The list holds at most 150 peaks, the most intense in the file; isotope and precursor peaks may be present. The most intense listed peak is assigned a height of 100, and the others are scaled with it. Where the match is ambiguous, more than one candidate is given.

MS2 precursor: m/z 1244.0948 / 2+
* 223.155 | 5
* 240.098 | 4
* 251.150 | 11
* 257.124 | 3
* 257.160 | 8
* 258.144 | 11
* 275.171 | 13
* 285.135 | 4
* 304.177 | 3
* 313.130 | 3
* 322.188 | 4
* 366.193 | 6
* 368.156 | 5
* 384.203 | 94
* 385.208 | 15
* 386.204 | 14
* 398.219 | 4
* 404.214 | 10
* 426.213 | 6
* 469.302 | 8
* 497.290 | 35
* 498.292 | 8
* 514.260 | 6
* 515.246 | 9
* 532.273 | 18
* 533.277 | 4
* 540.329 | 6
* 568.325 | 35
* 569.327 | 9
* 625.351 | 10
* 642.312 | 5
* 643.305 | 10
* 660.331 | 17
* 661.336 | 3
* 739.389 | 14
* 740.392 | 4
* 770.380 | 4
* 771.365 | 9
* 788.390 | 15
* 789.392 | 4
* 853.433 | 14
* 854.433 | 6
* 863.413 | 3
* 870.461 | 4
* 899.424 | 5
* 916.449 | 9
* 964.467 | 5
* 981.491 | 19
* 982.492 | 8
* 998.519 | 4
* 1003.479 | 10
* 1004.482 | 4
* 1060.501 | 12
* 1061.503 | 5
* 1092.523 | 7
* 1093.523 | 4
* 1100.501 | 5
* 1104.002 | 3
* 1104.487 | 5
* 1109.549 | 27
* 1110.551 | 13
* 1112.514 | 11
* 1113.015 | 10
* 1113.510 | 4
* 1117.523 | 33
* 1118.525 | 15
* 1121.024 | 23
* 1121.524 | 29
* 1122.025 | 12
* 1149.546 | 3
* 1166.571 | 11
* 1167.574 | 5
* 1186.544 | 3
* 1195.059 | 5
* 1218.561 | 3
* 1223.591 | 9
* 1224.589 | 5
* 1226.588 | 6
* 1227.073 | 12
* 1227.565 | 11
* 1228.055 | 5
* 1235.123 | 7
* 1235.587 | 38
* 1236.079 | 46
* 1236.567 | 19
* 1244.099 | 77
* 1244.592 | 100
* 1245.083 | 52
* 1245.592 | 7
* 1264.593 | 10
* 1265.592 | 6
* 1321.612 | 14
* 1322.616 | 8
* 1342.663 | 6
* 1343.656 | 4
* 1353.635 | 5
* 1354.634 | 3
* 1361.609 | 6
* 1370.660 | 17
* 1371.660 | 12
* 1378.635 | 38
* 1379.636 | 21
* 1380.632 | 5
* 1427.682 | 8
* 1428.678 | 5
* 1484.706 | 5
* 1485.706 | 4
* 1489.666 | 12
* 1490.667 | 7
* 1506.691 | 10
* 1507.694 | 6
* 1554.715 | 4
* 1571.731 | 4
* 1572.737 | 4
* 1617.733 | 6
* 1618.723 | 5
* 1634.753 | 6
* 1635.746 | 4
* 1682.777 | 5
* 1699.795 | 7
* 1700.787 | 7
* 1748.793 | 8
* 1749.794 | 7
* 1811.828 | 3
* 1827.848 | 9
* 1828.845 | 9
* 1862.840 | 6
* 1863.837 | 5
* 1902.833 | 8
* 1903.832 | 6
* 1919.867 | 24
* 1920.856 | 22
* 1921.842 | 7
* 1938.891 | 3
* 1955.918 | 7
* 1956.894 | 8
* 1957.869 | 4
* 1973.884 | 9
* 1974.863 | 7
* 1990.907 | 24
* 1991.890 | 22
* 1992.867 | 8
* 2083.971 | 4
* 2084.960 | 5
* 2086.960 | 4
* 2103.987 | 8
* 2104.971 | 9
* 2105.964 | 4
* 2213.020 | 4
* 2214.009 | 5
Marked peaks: y2 +QK at 275.17, y3 +E at 404.21, y4 +Q at 532.27, y5 +Q at 660.33, y6 +Q at 788.39, y7 +Q at 916.45, y8 +S at 1003.48, y9 +G at 1060.50, y10 +G at 1117.52, y11 +F at 1264.59, y12 +G at 1321.61, y13 +G at 1378.64, y14 +Q at 1506.69, y15 +Q at 1634.75, y16 +N at 1748.79, y17 +N at 1862.84, y18 +G at 1919.87, y19 +A at 1990.91, y20 +L at 2103.99, y21 2+ +H at 1121.02, b3 +VFH at 384.20, b4 +L at 497.29, b5 +A at 568.33, b6 +G at 625.35, b7 +N at 739.39, b8 +N at 853.43, b9 +Q at 981.49, b10 +Q at 1109.55, b11 +G at 1166.57, b12 +G at 1223.59, b13 +F at 1370.66, b14 +G at 1427.68, b15 +G at 1484.71, b16 +S at 1571.73, b17 +Q at 1699.80, b18 +Q at 1827.85, b19 +Q at 1955.92, b20 +Q at 2083.97, b21 +E at 2213.02, y2-H2O at 257.16, y2-NH3 at 258.14, y3-H2O at 386.20, y4-H2O at 514.26, y4-NH3 at 515.25, y5-NH3 at 643.31, y6-H2O at 770.38, y6-NH3 at 771.37, y7-NH3 at 899.42, y10-NH3 at 1100.50, y13-NH3 at 1361.61, y14-NH3 at 1489.67, y15-NH3 at 1617.73, y18-NH3 at 1902.83, y19-NH3 at 1973.88, y20-NH3 at 2086.96, y21-NH3 2+ at 1112.51, b3-H2O at 366.19, b9-NH3 at 964.47, b10-NH3 at 1092.52, b11-NH3 at 1149.55, b13-NH3 at 1353.64, b16-NH3 at 1554.72, b17-NH3 at 1682.78, b19-NH3 at 1938.89, a5 at 540.33, a13 at 1342.66, precursor-NH3 2+ at 1235.59, precursor 2+ at 1244.10, HL-CO internal at 223.16, HL internal at 251.15, QQ internal at 257.12, FH internal at 285.14, HLA internal at 322.19, FHL internal at 398.22, b3 13C at 385.21, b4 13C at 498.29, y4 13C at 533.28, b5 13C at 569.33, y5 13C at 661.34, b7 13C at 740.39, y6 13C at 789.39, b8 13C at 854.43, b9 13C at 982.49, y8 13C at 1004.48, y9 13C at 1061.50, b10-NH3 13C at 1093.52, b10 13C at 1110.55, y21-NH3 2+ 13C at 1113.02, y21-NH3 2+ 13C2 at 1113.51, y10 13C at 1118.53, y21 2+ 13C at 1121.52, y21 2+ 13C2 at 1122.03, b11 13C at 1167.57, b12 13C at 1224.59, precursor-NH3 2+ 13C at 1236.08, precursor 2+ 13C at 1244.59, precursor 2+ 13C2 at 1245.08, precursor 2+ 13C3 at 1245.59, y11 13C at 1265.59, y12 13C at 1322.62, a13 13C at 1343.66, b13-NH3 13C at 1354.63, b13 13C at 1371.66, y13 13C at 1379.64, y13 13C2 at 1380.63, b14 13C at 1428.68, b15 13C at 1485.71, y14-NH3 13C at 1490.67, y14 13C at 1507.69, b16 13C at 1572.74, y15-NH3 13C at 1618.72, y15 13C at 1635.75, b17 13C at 1700.79, y16 13C at 1749.79, b18 13C at 1828.85, y17 13C at 1863.84, y18-NH3 13C at 1903.83, y18 13C at 1920.86, b20 13C at 2084.96, b21 13C at 2214.01
Possible sequences: {"VFHLAGNNQQGGFGGSQQQQEQK": "firm, 99%"}
Elemental formula: C105H159N35O36 | Calculated monoisotopic mass: 2486.1687 Da | Matched intensity: 88% | Bonds covered: 20 of 22

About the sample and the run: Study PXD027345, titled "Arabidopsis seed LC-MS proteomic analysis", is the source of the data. The analysed material came from Arabidopsis thaliana. The study follows total protein levels in Arabidopsis seeds at five physiological stages of germination: dry seed and 6, 26, 48 and 72 hours after imbibition, each in three biological replicates. The proteome was compared with total and polysome-associated mRNA from the same extracts to test whether changes in polysome association precede changes in protein abundance. Digestion: trypsin. Fragmentation was carried out by HCD, with Q Exactive HF as the instrument.